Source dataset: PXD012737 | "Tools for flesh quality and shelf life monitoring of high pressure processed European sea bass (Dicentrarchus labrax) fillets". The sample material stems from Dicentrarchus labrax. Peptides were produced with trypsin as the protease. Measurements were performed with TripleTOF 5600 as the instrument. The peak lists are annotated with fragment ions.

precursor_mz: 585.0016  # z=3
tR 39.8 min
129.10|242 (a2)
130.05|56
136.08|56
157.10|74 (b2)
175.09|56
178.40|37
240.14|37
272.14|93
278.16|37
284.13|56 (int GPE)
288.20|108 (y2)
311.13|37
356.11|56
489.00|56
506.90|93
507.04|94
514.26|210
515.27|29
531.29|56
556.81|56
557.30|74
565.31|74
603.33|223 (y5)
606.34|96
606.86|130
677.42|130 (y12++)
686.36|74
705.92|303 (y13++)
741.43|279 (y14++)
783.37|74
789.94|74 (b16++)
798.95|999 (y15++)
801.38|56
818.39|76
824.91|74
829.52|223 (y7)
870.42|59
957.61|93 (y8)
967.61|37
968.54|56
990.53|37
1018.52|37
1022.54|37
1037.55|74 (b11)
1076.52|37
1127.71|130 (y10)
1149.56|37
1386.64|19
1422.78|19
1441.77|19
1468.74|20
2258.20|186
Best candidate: GVDAGPEGLKLISEVIR, 99%
Chemical formula: C77H133N21O25
Share of listed intensity explained: 56%
Backbone bonds with an ion: 11 of 16
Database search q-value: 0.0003
Stretches of unproven order: G1-V2, P6-E7, G8-L9, S13-V15